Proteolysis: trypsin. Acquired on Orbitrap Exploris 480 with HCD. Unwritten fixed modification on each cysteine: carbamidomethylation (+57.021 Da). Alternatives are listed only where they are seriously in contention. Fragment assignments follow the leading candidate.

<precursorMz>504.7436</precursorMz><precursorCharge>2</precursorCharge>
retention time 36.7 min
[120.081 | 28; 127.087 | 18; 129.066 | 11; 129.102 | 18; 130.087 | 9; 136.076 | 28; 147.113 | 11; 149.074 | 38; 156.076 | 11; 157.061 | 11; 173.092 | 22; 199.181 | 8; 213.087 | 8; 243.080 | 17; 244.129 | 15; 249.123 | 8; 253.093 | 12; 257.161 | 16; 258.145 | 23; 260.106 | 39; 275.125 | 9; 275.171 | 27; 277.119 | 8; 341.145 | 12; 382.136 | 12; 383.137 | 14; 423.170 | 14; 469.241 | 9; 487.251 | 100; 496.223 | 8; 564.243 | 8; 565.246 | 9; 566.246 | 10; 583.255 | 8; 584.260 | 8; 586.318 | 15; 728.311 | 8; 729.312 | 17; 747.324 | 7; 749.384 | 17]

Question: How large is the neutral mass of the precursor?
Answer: 1007.473 Da, from (m/z − 1.00728) × 2.

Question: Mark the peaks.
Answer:
147.113: y1
275.171: y2
487.251: y4
244.129: y4^2
586.318: y5
749.384: y6
260.106: b2
423.170: b3
129.102: y1-H2O
130.087: y1-NH3
257.161: y2-H2O
258.145: y2-NH3
469.241: y4-H2O
243.080: b2-NH3
213.087: PD internal
341.145: PDQ internal
136.076: Y immonium

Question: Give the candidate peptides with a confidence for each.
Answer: MQYVPDQK [0.99]